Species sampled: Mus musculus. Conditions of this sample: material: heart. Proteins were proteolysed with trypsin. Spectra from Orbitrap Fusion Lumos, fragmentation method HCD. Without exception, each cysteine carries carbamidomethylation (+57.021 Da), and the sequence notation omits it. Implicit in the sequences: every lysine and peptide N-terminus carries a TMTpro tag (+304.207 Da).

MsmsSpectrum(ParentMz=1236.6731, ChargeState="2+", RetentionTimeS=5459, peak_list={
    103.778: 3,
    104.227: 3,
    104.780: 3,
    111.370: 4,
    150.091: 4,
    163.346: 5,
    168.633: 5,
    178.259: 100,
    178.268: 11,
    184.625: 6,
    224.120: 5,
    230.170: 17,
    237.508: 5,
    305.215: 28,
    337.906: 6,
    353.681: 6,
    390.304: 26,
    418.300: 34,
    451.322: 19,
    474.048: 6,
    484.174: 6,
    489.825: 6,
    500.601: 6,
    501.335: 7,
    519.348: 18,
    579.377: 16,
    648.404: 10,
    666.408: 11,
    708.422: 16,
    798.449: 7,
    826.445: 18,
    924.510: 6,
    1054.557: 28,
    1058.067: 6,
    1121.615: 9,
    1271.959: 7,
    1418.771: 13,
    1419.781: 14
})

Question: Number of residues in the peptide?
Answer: 16 residues.

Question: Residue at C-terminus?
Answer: It is lysine (K).

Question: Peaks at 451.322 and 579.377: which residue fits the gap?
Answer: The gap is 128.055, which matches glutamine (Q), residue mass 128.059.

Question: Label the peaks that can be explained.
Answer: 451.322 (y1 +K) | 579.377 (y2 +Q) | 708.422 (y3 +E) | 1121.615 (y7) | 1418.771 (y10 +PSL) | 418.300 (b1 +I) | 519.348 (b2 +T) | 666.408 (b3 +F) | 826.445 (b4 +C) | 1054.557 (b6 +ID) | 501.335 (b2-H2O) | 648.404 (b3-H2O) | 390.304 (a1) | 798.449 (a4) | 305.215 (intact tag) | 1419.781 (y10 13C)

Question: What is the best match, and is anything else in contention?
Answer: ITFCIDPSLGLNEEQK (prob. 0.99)

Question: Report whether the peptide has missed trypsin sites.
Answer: No.

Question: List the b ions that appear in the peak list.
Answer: b1, b2, b3, b4 and b6.

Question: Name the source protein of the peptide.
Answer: Isobutyryl-CoA dehydrogenase, mitochondrial (Acad8, Q9D7B6), residues 29 to 44.